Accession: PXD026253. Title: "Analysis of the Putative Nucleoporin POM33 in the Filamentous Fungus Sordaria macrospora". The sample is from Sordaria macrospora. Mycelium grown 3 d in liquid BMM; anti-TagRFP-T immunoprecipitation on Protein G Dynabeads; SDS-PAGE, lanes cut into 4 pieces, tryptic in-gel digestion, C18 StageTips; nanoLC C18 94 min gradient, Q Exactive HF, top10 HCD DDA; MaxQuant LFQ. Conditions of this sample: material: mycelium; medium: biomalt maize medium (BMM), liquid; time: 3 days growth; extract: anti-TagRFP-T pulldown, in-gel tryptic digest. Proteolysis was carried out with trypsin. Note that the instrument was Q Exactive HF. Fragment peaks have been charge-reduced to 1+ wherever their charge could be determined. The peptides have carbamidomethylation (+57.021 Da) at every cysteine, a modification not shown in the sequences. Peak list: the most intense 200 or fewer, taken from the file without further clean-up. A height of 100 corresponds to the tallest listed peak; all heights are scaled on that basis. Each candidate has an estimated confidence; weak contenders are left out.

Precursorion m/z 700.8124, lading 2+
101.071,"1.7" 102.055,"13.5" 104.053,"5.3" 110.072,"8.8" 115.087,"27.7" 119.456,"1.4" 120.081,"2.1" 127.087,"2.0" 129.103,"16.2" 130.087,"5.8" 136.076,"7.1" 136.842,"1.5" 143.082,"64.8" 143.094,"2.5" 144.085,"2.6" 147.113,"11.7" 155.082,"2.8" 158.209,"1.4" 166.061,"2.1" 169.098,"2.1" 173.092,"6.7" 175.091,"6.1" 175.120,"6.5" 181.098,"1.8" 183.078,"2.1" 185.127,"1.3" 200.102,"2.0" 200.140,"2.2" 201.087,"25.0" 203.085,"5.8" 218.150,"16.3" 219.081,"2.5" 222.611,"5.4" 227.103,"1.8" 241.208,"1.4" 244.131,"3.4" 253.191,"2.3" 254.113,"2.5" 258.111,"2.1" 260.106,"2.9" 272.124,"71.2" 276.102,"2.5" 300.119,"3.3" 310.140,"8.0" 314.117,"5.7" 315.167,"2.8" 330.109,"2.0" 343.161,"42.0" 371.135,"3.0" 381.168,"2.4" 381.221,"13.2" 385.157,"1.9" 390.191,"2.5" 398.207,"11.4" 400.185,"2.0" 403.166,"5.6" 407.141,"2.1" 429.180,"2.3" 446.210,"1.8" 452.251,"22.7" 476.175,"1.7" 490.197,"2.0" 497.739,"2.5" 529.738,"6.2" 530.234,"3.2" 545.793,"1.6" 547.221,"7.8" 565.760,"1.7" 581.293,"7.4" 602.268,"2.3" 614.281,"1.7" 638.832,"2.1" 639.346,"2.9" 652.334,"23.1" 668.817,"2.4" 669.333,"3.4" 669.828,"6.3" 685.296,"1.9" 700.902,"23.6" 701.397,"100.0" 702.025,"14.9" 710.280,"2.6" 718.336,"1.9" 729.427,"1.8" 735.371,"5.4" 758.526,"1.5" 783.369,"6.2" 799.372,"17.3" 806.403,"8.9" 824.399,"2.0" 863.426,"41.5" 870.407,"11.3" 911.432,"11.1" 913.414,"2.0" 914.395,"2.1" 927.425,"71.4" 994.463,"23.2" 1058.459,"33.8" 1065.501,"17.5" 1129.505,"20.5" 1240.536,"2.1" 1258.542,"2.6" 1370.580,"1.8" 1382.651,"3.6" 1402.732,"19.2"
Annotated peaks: 147.11 (y1 +K), 218.15 (y2 +A), 452.25 (y4 +AY), 581.29 (y5 +E), 652.33 (y6 +A), 799.37 (y7 +M[+15.9949]), 400.19 (y7++), 870.41 (y8 +A), 927.43 (y9 +G), 1058.46 (y10 +M), 529.74 (y10++), 1129.51 (y11 +A), 1258.54 (y12 +E), 143.08 (b2 +AA), 272.12 (b3 +E), 343.16 (b4 +A), 602.27 (b7 +MGA), 129.10 (y1-H2O), 130.09 (y1-NH3), 200.14 (y2-H2O), 735.37 (y7-CH4SO), 806.40 (y8-CH4SO), 863.43 (y9-CH4SO), 994.46 (y10-CH4SO), 497.74 (y10-CH4SO++), 1065.50 (y11-CH4SO), 1240.54 (y12-H2O), 254.11 (b3-H2O), 685.30 (b8-CH4SO), 115.09 (a2), 244.13 (a3), 315.17 (a4), 668.82 (precursor-CH4SO++), 173.09 (internal AE-CO), 175.09 (internal AM-CO), 183.08 (internal AE-H2O), 201.09 (internal AE), 203.09 (internal AM), 219.08 (internal AM[+15.9949]), 260.11 (internal AMG), 276.10 (internal GAM[+15.9949]), 403.17 (internal AEAM), 407.14 (internal MGAM[+15.9949]), 102.06 (imm. E), 104.05 (imm. M), 136.08 (imm. Y), 144.09 (b2 isotope)
Candidate: AAEAMGAM[+15.9949]AEAYAK
Conf.: 0.98
Alternatives: -
Monoisotopic mass: 1399.6112 Da
Error: -0.7 ppm
Matched intensity: 67%
Cleavages seen: 11 of 13
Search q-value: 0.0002
Protein's organism: Sordaria macrospora
Measured neutral mass: 1399.610 Da